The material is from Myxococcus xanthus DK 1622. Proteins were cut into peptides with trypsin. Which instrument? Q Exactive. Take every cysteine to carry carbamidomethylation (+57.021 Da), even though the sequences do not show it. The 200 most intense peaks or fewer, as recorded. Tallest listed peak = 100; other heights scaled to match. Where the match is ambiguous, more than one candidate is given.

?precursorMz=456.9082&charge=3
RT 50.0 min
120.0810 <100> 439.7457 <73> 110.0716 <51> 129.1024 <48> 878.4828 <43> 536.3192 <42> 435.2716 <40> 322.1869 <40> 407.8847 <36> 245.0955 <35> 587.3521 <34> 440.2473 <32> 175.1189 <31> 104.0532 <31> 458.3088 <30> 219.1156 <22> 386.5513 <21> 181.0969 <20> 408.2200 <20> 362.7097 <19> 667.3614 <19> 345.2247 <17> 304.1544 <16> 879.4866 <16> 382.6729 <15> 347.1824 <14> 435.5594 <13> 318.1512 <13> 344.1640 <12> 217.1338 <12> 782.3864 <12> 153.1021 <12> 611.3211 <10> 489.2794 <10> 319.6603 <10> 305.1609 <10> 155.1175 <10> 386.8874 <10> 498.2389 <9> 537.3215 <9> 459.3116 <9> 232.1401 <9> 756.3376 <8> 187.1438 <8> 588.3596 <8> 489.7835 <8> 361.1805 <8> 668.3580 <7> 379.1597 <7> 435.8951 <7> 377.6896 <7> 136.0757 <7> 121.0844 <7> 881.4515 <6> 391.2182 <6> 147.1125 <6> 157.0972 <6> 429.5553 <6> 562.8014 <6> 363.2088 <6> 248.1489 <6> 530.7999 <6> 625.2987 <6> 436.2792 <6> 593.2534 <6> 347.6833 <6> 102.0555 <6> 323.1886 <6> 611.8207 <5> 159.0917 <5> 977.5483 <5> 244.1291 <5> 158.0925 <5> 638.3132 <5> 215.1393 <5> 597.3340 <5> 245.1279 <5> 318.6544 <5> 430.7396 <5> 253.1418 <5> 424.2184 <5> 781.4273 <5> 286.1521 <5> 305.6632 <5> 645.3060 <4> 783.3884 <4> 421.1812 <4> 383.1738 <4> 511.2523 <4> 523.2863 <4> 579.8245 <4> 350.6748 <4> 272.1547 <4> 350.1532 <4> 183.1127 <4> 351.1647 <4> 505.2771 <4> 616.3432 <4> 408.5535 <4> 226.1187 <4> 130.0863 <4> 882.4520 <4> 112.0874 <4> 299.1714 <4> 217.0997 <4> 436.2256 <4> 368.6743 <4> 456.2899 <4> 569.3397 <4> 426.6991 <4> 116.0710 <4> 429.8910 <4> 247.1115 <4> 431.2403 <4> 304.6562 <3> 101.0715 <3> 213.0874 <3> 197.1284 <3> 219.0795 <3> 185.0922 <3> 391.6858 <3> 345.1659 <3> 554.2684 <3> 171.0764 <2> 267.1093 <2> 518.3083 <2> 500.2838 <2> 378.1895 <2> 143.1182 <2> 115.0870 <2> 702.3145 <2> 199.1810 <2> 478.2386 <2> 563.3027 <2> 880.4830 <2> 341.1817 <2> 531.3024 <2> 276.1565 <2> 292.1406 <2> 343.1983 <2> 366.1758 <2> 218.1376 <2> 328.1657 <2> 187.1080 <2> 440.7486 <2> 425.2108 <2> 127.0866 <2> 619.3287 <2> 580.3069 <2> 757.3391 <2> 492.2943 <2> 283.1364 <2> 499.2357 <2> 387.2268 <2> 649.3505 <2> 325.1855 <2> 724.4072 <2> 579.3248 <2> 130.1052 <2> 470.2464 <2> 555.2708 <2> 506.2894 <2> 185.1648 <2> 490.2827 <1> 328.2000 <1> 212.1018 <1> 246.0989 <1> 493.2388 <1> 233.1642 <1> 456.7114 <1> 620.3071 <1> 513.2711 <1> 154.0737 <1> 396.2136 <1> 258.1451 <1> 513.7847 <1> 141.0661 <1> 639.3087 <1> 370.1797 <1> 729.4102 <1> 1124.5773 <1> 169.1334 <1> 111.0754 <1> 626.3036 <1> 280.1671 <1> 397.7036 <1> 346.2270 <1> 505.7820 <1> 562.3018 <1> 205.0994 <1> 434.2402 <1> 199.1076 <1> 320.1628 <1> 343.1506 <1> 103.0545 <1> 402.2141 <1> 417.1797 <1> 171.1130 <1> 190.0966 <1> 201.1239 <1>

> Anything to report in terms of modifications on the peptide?
Yes. Modification(s): oxidation on M3.

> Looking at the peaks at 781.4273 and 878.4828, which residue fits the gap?
Gap: 97.0555 | Match: proline (P) | Residue mass: 97.0528

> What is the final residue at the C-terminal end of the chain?
R, that is, arginine.

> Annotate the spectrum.
m/z 102.06: imm. E
m/z 104.05: imm. M
m/z 110.07: imm. H
m/z 111.08: imm. H iso1
m/z 112.09: imm. R-NH3
m/z 120.08: imm. F
m/z 121.08: imm. F iso1
m/z 143.12: int IG-CO
m/z 158.09: y1-NH3+
m/z 169.13: int VP-CO
m/z 171.11: int IG
m/z 175.12: y1+
m/z 197.13: int VP
m/z 217.13: a2+
m/z 218.14: a2+ iso1
m/z 219.12: int M(ox)V-CO
m/z 232.14: y2+
m/z 245.13: b2+
m/z 247.11: int M(ox)V
m/z 267.11: int HE
m/z 292.14: int PGH
m/z 328.17: b3-CH4SO+
m/z 328.20: y3-NH3+
m/z 344.16: int PM(ox)V
m/z 345.17: int PM(ox)V iso1
m/z 345.22: y3+
m/z 346.23: y3+ iso1
m/z 362.71: y6++
m/z 363.21: y6++ iso1
m/z 391.22: y7++
m/z 391.69: b7++
m/z 407.88: y11+++
m/z 408.22: y11+++ iso1
m/z 408.55: y11+++ iso2
m/z 421.18: int PGHE
m/z 430.74: y8-H2O++
m/z 431.24: y8-H2O++ iso1
m/z 439.75: y8++
m/z 440.25: y8++ iso1
m/z 440.75: y8++ iso2
m/z 489.28: y9++
m/z 489.78: y9++ iso1
m/z 490.28: y9++ iso2
m/z 498.24: int PM(ox)VPG
m/z 530.80: y10-CH4SO++
m/z 531.30: y10-CH4SO++ iso1
m/z 562.80: y10++
m/z 563.30: y10++ iso1
m/z 569.34: y5-H2O+
m/z 579.32: y11-CH4SO++
m/z 587.35: y5+
m/z 588.36: y5+ iso1
m/z 611.32: y11++
m/z 611.82: y11++ iso1
m/z 645.31: b6+
m/z 724.41: y6+
m/z 781.43: y7+
m/z 878.48: y8+
m/z 879.49: y8+ iso1
m/z 880.48: y8+ iso2
m/z 977.55: y9+
m/z 1124.58: y10+

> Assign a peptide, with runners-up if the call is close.
#1 FPM(ox)VPGHEIIGR [99%]
Looks chimeric with: M(ox)PDKVDMTIFR (3+), giving b2+ 245.10, y2+ 322.19, y3+ 435.27, y4+ 536.32, y5+ 667.36, b6+ 702.31, y6+ 782.39, y7+ 881.45